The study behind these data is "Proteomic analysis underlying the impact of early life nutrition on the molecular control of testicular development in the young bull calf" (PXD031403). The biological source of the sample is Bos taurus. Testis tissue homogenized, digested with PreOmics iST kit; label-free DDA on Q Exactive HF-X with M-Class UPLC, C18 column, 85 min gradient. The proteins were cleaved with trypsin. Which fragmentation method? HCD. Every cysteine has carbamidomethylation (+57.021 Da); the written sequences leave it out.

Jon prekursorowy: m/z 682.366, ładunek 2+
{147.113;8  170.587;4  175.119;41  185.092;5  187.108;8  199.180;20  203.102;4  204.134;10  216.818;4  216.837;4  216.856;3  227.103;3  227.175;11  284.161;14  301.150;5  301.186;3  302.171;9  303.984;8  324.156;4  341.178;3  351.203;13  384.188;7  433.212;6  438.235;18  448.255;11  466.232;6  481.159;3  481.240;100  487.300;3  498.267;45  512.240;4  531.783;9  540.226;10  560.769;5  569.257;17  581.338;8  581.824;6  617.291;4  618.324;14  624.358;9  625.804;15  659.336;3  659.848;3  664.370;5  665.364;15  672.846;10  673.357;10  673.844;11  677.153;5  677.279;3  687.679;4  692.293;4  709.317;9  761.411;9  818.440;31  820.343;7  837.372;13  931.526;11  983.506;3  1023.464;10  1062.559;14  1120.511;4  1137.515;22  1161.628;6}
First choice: TTVMIGHHQLAR [secure, 99%]
Theoretical neutral mass: 1362.7190 Da
Neutral mass: 1362.717 Da
Peaks accounted for:
  175.119 y1
  818.440 y7
  284.161 b3-H2O
  1062.559 y9
  931.526 y8
  673.844 parent-NH3 2+
  673.357 parent-H2O 2+
  531.783 y9 2+
  624.358 y5
  761.411 y6
  302.171 b3
  433.212 b4
  1161.628 y10
  185.092 b2-H2O
  203.102 b2
  487.300 y4